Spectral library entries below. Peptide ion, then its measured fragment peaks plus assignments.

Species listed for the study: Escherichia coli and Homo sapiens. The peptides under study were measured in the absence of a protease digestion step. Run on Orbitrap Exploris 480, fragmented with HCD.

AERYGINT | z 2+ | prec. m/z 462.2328
110.0713/37%
120.0658/32% <y1>
120.0811/17%
129.1024/63%
130.0498/13%
136.0757/42% <imm Y>
143.1182/8%
145.0610/9%
155.0818/7%
156.0767/7%
171.0767/9%
173.0922/23% <a2>
185.1645/8%
199.0715/11%
201.0867/12% <b2>
216.0982/40% <y2-H2O>
217.0817/39% <y2-NH3>
234.1081/16% <y2>
242.9977/7%
249.1604/9%
281.0013/13%
281.1671/10%
281.9630/33%
282.0045/16%
283.0012/21%
295.1639/8%
331.6846/41%
351.7065/11%
357.1889/14% <b3>
359.0284/20%
359.2409/12%
368.7096/17%
380.7098/11%
401.2426/7%
418.0741/27%
418.2456/7%
419.0801/32%
429.0896/11%
430.0489/15%
453.2300/16% <parent-H2O++>
453.7201/11% <parent-NH3++>
454.2416/10%
522.3036/32%
531.3151/7%
577.2734/59% <b5>
587.8373/10%
588.3389/10%
589.3229/11%
646.3187/17%
650.3625/40%
662.3629/89% <a6>
686.8715/7%
690.3574/100% <b6>
695.3821/13%
702.4059/24%
723.3772/9% <y6>
751.9278/8%
761.3977/16%
768.4000/8%
776.4064/11% <a7>
778.4196/13%
801.4720/14%
804.4008/51% <b7>
805.3920/43%
Estimated probability: 0.99

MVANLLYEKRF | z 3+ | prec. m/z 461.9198
110.0712/8%
120.0807/20% <imm F>
129.1022/100%
134.0448/13%
136.0756/12% <imm Y>
143.1181/7% <int VA-CO>
158.1001/37%
166.0862/5% <y1>
169.0610/6%
171.1127/7% <int VA>
171.1489/7%
183.1492/5%
186.0874/39% <int AN>
186.1210/7%
200.1392/9% <int NL-CO>
201.1233/8%
203.1213/82% <a2>
228.1350/5% <int NL>
228.1703/5%
231.1161/13% <b2>
285.1561/12% <int VAN>
299.1710/25% <int ANL>
332.1116/5%
359.0288/6%
376.0635/18%
399.7367/15%
420.2026/7%
428.2405/6% <y6++>
450.2829/19% <y3>
455.7221/23%
456.2178/8%
464.7688/8%
465.0189/9%
484.7820/8% <y7++>
503.7861/5%
507.6320/8%
512.2625/9%
541.8026/10% <y8++>
545.6461/17%
577.3217/33% <y9++>
579.3265/22% <y4>
581.6824/5%
582.0067/5%
595.3209/6%
597.6754/21%
626.8560/12% <y10++>
630.7004/23%
649.4194/7%
650.3926/5%
666.3834/6%
673.3975/6%
680.3788/13%
690.3691/5%
701.4132/7%
722.9313/5%
736.9221/13%
742.3878/82% <y5>
798.4642/30%
809.4495/5%
816.5041/8%
855.4718/58% <y6>
866.5464/5%
968.5555/18% <y7>
1082.6019/9% <y8>
Estimated probability: 0.99

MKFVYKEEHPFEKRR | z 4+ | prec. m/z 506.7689
110.0714/17% <imm H>
120.0809/17% <imm F>
129.1024/100%
136.0757/16% <imm Y>
143.1180/3%
156.0769/7%
159.0920/4%
173.1288/4%
175.1191/8% <y1>
219.1499/14% <int FV-CO>
230.1620/7% <y3++>
247.1435/5% <int FV>
260.1431/11% <b2>
318.1476/6%
389.1850/4%
416.7439/11% <y6++>
469.7651/7%
470.0125/6%
471.2315/10%
484.5562/4%
485.2784/6% <y7++>
501.2676/4%
502.2788/4%
519.2512/6%
522.8004/4%
523.0476/4%
527.0552/6%
527.3048/11%
534.3011/5%
539.9561/5% <y12+++>
540.2911/6% <y12+++ M+1>
549.2952/4%
549.7980/7% <y8++>
563.2929/6%
577.3116/4%
588.9784/23% <y13+++>
597.9935/4%
605.3164/3% <y9-H2O++>
608.3167/3%
612.8279/7%
614.3150/23% <y9++>
621.3353/5%
626.0006/4%
626.3421/7%
629.3799/6%
629.8721/4%
631.6792/7% <y14+++>
632.0098/9% <y14+++ M+1>
635.3485/5%
648.3485/9%
656.8616/4%
657.3475/4%
657.8478/6%
671.3604/4%
672.3746/4%
678.3643/18% <y10++>
694.3746/3%
694.8879/5%
715.3618/4%
751.3859/4% <y11-NH3++>
759.8959/36% <y11++>
761.3872/4%
809.4345/8% <y12++>
882.9650/5% <y13++>
Estimated probability: 0.99